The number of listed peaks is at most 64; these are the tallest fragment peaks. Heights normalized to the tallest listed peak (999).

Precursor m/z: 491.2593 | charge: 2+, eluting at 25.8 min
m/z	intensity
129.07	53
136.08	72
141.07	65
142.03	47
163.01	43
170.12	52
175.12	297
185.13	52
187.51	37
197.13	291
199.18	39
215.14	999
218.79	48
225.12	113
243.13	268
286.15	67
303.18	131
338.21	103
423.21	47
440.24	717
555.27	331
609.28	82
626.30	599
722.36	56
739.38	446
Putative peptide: ELLADHQR 99%
Modifications: none; Formula: C41H68N14O14; Bond coverage: 6 of 7; Protein: Uncharacterized protein (KXV57_005628, A0A8H4IH11); Position in protein: 257-264; Species: Aspergillus fumigatus; Order not fixed by the main ion series: E1-L2
Peak identities:
ion	m/z
y1	175.12
y2	303.18
y3	440.24
y4	555.27
y5	626.30
y6	739.38
b2	243.13
y2-17	286.15
y3-17	423.21
y5-17	609.28
y6-17	722.36
b2-18	225.12
b3-18	338.21
a2	215.14
int. LA	185.13

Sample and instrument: Source organism: Aspergillus fumigatus CEA10. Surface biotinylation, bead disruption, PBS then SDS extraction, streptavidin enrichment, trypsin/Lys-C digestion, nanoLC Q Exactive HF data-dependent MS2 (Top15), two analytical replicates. Experimental condition: strain: CEA10; extract: SDS buffer extract. Digestion: trypsin. Data acquired on Q Exactive HF.